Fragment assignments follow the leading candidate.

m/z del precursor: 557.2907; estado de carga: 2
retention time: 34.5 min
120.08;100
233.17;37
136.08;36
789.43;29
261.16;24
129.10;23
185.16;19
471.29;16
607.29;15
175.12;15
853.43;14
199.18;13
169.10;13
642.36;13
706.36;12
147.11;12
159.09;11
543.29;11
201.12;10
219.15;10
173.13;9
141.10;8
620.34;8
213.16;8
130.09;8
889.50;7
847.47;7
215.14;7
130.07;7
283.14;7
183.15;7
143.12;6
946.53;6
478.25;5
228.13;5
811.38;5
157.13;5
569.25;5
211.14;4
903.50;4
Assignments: 175.12 is y1 +R, 478.25 is y4 +VM[Oxidation]G, 607.29 is y5 +E, 706.36 is y6 +V, 853.43 is y7 +F, 261.16 is b2 +IF, 543.29 is y5-CH4SO, 642.36 is y6-CH4SO, 789.43 is y7-CH4SO, 233.17 is a2, 120.08 is F immonium
Putative peptide: IFFVEVM[Oxidation]GR
Probability correct: 50%
Other contenders: LFFVEVM[Oxidation]GR, probability 50%
I/L variants: identical fragment masses.
Measured neutral mass: 1112.567 Da

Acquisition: Proteins were proteolysed with trypsin. Run on Q Exactive HF, fragmented with HCD.